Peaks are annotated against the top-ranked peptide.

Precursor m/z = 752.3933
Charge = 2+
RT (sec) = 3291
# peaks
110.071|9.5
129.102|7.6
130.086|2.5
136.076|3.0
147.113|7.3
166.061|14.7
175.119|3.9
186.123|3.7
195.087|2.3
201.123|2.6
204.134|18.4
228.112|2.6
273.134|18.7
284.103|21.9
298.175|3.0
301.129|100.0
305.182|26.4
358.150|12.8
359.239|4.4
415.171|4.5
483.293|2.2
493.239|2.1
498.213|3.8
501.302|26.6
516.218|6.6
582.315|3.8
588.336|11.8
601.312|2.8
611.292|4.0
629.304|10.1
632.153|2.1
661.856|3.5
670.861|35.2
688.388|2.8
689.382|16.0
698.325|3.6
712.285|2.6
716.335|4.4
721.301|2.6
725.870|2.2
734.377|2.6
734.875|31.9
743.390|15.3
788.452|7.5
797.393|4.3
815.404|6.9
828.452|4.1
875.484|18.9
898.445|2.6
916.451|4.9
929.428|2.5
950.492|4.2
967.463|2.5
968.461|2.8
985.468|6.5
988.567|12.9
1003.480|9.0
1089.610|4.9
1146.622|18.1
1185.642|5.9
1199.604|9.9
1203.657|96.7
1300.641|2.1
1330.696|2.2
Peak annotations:
ion	m/z
y1 +K	147.11
y2 +G	204.13
y3 +T	305.18
y5 +PV	501.30
y6 +S	588.34
y7 +T	689.38
y8 +V	788.45
y9 +S	875.48
y10 +L	988.57
y11 +T	1089.61
y13 +GG	1203.66
y14(2+) +H	670.86
b2 +YH	301.13
b3 +G	358.15
b4 +G	415.17
b5 +T	516.22
b6 +L	629.30
b7 +S	716.34
b8 +V	815.40
b9 +T	916.45
b10 +S	1003.48
b12 +PV	1199.60
b13 +T	1300.64
y1-18	129.10
y1-17	130.09
y2-18	186.12
y5-18	483.29
y13-18	1185.64
y14-18(2+)	661.86
b5-18	498.21
b6-18	611.29
b7-18	698.33
b8-18	797.39
b9-18	898.45
b10-18	985.47
b10-18(2+)	493.24
a2	273.13
a6	601.31
parent-18(2+)	743.39
HG internal	195.09
LS internal	201.12
PVT internal	298.18
immonium H	110.07
immonium Y	136.08
Peptide: YHGGTLSVTSPVTGK
Assignment confidence: very strong
Mods: none
Chemical formula: C66H106N18O22
Calculated mass: 1502.7729 Da
Mass error: -0.6 ppm
Share of listed intensity explained: 81%
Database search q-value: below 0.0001
Measured neutral mass: 1502.772 Da
Order not fixed by the main ion series: P11-V12

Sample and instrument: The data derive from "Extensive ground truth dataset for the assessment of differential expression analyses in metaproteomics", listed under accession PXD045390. Proteins were subjected to digestion with trypsin. Instrument: Orbitrap Exploris 480 (fragmentation by HCD).